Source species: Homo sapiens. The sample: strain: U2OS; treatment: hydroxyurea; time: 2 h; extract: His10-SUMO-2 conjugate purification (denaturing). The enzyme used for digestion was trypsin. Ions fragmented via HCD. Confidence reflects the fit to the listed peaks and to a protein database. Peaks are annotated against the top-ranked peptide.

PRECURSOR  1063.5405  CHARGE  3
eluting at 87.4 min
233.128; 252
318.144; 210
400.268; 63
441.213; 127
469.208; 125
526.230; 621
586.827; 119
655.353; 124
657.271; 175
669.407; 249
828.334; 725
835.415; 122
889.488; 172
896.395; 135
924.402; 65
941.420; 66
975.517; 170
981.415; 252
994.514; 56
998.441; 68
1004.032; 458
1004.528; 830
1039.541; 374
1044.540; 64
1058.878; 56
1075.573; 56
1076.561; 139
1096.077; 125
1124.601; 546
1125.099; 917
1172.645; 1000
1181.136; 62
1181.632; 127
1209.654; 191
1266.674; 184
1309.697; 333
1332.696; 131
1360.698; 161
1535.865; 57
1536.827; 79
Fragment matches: internal PYG at 318.144 | y3 at 400.268 | a4 at 441.213 | b4 at 469.208 | b5 at 526.230 | y11^2 at 586.827 | y12^2 at 655.353 | b6 at 657.271 | y6 at 669.407 | b8 at 828.334 | y8 at 889.488 | b9-NH3 at 924.402 | b9 at 941.420 | y18^2 at 975.517 | b10-NH3 at 981.415 | b10 at 998.441 | y19^2 at 1004.032 | y19^2 M+1 at 1004.528 | y20^2 at 1039.541 | y21^2 at 1096.077 | y22^2 at 1124.601 | y22^2 M+1 at 1125.099 | y11 at 1172.645 | y23^2 at 1181.136 | y23^2 M+1 at 1181.632 | y24^2 at 1209.654 | y25^2 at 1266.674 | y12 at 1309.697 | y27^2 at 1360.698 | y14 at 1535.865
Sequence: [Gln->pyro-Glu]-QPPYGMNGLGLAGPAMDLLHPSVGYPATPRK (very strong)
Modified residues: cyclisation to pyroglutamate on the N-terminus; Formula: C144H222N38O40S2; Calculated mass: 3187.5947 Da; Bond coverage: 16 of 30; Protein match: Homeobox protein OTX1 (OTX1, P32242); Position in protein: 7-37; Species: Homo sapiens